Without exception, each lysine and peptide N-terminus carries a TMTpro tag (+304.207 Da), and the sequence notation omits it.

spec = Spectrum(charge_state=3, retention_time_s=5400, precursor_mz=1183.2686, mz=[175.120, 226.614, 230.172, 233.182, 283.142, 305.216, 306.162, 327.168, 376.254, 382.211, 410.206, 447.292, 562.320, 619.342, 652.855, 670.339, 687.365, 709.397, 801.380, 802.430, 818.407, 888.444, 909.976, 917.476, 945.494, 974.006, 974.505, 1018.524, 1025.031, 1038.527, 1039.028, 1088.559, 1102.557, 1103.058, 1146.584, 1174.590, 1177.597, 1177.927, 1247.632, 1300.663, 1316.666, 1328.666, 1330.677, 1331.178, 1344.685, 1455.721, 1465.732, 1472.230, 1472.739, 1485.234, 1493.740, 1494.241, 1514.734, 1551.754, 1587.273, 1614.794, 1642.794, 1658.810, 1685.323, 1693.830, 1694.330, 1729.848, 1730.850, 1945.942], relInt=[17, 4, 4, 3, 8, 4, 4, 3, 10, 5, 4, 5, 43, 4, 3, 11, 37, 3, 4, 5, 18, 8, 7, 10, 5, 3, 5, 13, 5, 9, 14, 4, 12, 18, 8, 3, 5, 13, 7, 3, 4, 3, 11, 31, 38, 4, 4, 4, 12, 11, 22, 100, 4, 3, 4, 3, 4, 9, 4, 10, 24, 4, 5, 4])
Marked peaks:
mz,ion
175.120,y1 +R
306.162,y2 +M
687.365,y6
818.407,y7 +M
917.476,y8 +V
1018.524,y9 +T
1146.584,y10 +Q
1247.632,y11 +T
1344.685,y12 +P
1472.739,y13 +Q
1658.810,y15 +GE
1729.848,y16 +A
1330.677,y24^2
1493.740,y28^2
376.254,b1 +A
447.292,b2 +A
562.320,b3 +D
619.342,b4 +G
888.444,b7 +PGD
652.855,b10^2 +RFI
709.397,b11^2 +I
802.430,b13^2 +GE
909.976,b15^2 +SQ
945.494,b16^2 +A
974.006,b17^2 +G
1038.527,b18^2 +E
1102.557,b19^2 +Q
670.339,y6-NH3
801.380,y7-NH3
1455.721,y13-NH3
1485.234,y28-NH3^2
1174.590,b9-NH3
1177.597,prec-NH3^3
283.142,int. PGQ
327.168,int. QPT
382.211,int. PGQV
305.216,cleaved tag
974.505,b17^2 13C
1039.028,b18^2 13C
1103.058,b19^2 13C
1177.927,prec-NH3^3 13C
1331.178,y24^2 13C
1730.850,y16 13C
Leading candidate: AADGPGDRFIIGESQAGEQPTQTVMPGQVMR (confident, 99%)
Matched intensity: 70%
Bond coverage: 21 of 30
Organism: Mus musculus
Order not fixed by the main ion series: P5-D7, R8-I10, G12-E13, S14-Q15, P26-V29

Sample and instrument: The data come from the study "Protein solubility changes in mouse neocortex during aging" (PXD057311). The sample was sourced from Mus musculus. Recorded for this sample: run type: fraction series; material: neocortex; fraction: basic pH fraction 54. Proteolytic enzyme: trypsin. Instrument used: Orbitrap Exploris 480. Fragmentation used: HCD.